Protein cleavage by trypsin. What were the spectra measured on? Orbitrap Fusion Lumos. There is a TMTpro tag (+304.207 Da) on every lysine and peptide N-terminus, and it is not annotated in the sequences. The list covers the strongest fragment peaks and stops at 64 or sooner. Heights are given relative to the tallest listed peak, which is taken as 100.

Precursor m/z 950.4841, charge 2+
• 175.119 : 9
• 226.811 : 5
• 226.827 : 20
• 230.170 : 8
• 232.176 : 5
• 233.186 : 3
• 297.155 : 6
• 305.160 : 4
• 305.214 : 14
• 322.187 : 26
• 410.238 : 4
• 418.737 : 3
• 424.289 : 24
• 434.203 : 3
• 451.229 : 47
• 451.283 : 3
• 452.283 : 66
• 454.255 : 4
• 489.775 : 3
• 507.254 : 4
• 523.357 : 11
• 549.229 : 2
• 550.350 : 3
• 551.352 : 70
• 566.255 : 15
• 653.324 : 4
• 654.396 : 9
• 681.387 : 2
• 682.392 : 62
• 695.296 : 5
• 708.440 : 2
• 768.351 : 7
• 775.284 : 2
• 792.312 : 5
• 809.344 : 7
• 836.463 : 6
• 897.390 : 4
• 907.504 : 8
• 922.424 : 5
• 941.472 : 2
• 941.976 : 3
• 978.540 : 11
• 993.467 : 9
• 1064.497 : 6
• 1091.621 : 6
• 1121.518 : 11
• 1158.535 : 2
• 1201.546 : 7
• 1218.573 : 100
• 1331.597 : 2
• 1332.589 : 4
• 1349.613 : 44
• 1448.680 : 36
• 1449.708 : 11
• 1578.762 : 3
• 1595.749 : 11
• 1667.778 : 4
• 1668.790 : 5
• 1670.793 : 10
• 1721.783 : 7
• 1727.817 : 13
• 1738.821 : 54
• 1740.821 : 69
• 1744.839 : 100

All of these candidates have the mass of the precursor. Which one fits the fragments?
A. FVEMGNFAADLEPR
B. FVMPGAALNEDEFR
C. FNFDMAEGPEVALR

Answer: B
Matching the b and y ions to the spectrum gives 5 for A, 21 for B and 3 for C.

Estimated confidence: 99%
Ion assignments: 175.12: y1, 322.19: y2, 451.23: y3, 566.26: y4, 695.30: y5, 809.34: y6, 922.42: y7, 993.47: y8, 1064.50: y9, 1121.52: y10, 1218.57: y11, 1349.61: y12, 1448.68: y13, 452.28: b1, 551.35: b2, 682.39: b3, 836.46: b5, 907.50: b6, 978.54: b7, 1091.62: b8, 1578.76: b12, 305.16: y2-17, 434.20: y3-17, 549.23: y4-17, 792.31: y6-17, 1201.55: y11-17, 1331.60: y12-18, 1332.59: y12-17, 424.29: a1, 523.36: a2, 654.40: a3, 941.47: precursor-18^2+, 941.98: precursor-17^2+, 297.16: int PGAA, 410.24: int PGAAL, 305.21: whole tag